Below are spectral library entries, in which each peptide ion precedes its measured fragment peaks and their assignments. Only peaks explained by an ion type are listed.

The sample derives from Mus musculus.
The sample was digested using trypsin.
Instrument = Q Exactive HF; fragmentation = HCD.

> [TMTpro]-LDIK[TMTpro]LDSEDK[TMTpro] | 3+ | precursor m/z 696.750
305.21 60 cleaved tag
390.30 20 a1
418.30 40 b1
451.32 92 y1
533.33 100 b2
539.86 18 b4(2+)
566.35 19 y2
646.41 17 b3
653.92 26 b6(2+)
661.42 7 internal-DIK[TMTpro]
774.51 10 internal-DIK[TMTpro]L
778.46 8 y8(2+)
782.42 55 y4
819.47 11 b9(2+)
897.45 18 y5
1010.53 17 y6
Conf.: near certain, 99%